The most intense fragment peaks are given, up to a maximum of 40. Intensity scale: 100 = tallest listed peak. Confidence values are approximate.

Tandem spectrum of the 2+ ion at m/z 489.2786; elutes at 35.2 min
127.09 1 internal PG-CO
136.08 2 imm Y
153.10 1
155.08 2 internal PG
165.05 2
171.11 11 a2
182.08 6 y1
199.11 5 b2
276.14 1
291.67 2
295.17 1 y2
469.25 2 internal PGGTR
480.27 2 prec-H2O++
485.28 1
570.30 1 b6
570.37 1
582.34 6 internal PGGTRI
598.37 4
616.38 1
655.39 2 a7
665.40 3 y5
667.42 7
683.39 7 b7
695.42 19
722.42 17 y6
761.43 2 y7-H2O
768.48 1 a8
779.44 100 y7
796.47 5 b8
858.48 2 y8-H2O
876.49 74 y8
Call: TPGGTRIIY
Confidence in the match: almost certain, 99%
Mods: none
Molecular formula: C44H72N12O13
Calculated mass: 976.5342 Da
Bonds covered: 7 of 8
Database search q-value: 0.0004
Neutral mass: 976.543 Da
Order not shown by the fragments: T5-R6

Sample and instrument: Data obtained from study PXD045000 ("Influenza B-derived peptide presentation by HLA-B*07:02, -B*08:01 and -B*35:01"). organism=Homo sapiens. Experimental condition: strain: C1R.B*35:01; material: B-lymphoblastoid cells; genotype: transfected with HLA-B*35:01; treatment: uninfected; extract: HLA class I peptides immunopurified with W6/32 antibody; fraction: pool 5. The peptides were measured without protease digestion. MS instrument: Q Exactive.